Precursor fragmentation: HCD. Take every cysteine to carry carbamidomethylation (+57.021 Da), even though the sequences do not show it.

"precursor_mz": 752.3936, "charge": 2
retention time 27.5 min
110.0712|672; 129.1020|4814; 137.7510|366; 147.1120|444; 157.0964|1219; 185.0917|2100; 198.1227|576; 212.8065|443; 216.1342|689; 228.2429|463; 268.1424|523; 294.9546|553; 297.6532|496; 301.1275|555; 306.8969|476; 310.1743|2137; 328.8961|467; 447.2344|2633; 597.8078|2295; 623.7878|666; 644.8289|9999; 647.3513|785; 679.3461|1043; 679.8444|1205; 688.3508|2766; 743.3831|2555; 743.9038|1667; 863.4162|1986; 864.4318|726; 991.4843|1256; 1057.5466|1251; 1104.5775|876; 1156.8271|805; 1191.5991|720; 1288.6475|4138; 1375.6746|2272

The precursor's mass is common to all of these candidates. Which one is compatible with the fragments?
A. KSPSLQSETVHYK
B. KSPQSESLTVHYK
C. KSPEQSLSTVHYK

A: KSPSLQSETVHYK. Count the b and y ions that match: 16 for A, 13 for B and 13 for C.

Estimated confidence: secure, 99%
Explained peaks:
m/z 110.07: immonium H
m/z 129.10: y1-H2O
m/z 147.11: y1
m/z 157.10: internal-SP-CO
m/z 185.09: internal-SP
m/z 198.12: b2-H2O
m/z 216.13: b2
m/z 301.13: internal-HY
m/z 310.17: y2
m/z 447.23: y3
m/z 597.81: b11^2
m/z 644.83: y11^2
m/z 647.35: y5
m/z 679.35: b12^2
m/z 679.84: y12-NH3^2
m/z 688.35: y12^2
m/z 743.38: parent-H2O^2
m/z 863.42: y7
m/z 991.48: y8
m/z 1057.55: b10
m/z 1104.58: y9
m/z 1191.60: y10
m/z 1288.65: y11
m/z 1375.67: y12